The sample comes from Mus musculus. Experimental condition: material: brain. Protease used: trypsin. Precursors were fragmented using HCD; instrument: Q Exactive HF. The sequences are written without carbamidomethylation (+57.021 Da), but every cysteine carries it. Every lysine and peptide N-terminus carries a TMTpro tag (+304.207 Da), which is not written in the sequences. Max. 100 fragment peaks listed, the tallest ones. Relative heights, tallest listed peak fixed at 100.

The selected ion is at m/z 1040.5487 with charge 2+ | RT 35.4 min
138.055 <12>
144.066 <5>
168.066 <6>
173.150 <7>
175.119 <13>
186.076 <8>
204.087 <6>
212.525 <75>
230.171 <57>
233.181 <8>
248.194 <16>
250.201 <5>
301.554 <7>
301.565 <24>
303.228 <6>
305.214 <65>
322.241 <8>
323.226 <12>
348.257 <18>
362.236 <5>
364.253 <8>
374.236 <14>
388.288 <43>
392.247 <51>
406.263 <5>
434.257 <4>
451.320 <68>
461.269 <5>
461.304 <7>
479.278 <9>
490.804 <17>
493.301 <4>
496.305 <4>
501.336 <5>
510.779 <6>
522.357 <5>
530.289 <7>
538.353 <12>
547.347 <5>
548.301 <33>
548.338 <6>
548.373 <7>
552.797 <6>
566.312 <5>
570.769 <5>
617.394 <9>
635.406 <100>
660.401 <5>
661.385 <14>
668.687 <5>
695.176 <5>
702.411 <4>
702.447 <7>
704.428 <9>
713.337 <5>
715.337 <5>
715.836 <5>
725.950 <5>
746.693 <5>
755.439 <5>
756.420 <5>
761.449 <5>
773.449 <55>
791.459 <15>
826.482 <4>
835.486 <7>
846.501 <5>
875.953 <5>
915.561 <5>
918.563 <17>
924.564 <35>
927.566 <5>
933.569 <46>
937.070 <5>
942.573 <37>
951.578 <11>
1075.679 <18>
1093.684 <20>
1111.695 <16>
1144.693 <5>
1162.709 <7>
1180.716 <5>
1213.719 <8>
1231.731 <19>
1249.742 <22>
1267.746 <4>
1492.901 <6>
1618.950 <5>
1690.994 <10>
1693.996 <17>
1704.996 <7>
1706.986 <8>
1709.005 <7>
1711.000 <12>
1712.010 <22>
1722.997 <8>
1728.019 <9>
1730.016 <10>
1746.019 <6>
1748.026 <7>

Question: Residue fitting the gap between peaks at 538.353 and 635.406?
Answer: The separation is 97.053, consistent with proline (P) at residue mass 97.053.

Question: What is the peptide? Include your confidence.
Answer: SSSLKS[+79.9663]S[+79.9663]PSK - 90%; else SSS[+79.9663]LKSS[+79.9663]PSK - 10%
The fragments leave the site open.

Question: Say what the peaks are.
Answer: 305.214 = tag ion, 364.253 = a1, 392.247 = b1, 451.320 = y1, 461.269 = b2-H2O, 479.278 = b2, 538.353 = y2, 547.347 = b5-H2O++, 548.301 = b3-H2O, 566.312 = b3, 617.394 = y3-H2O, 635.406 = y3, 661.385 = b4-H2O, 704.428 = y4-H3PO4, 1093.684 = b5-H2O, 1111.695 = b5, 1180.716 = b6-H3PO4

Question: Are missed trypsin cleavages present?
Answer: The enzyme failed to cut after K5, giving a count of 1.

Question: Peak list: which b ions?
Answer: b1, b2, b3 and b5.

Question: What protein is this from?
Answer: Phosphatidylinositol 4-phosphate 5-kinase type-1 gamma (Pip5k1c, O70161), residues 447 to 456.

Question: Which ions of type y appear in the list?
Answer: y1, y2 and y3.